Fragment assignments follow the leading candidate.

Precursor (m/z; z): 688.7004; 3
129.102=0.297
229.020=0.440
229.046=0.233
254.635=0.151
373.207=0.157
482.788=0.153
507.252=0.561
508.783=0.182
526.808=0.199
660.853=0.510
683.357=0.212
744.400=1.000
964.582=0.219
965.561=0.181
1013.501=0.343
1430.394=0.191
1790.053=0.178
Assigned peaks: 744.40: y7; 1013.50: y10 +PGD; 507.25: y10^2; 482.79: b9^2; 660.85: b13^2
Peptide matches: {"KAANRTPPKSPGDPSKDRAA": "60%"}

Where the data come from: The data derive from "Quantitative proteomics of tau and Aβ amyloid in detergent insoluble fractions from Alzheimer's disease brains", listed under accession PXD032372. Derived from Homo sapiens. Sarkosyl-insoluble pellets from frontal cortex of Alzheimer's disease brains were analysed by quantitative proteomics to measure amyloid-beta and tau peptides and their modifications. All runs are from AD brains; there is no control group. Recorded for this sample: material: frontal cortex; clinical group: Alzheimer's disease. Protease for the digest: Lys-N. Recorded with HCD fragmentation (instrument: Orbitrap Eclipse).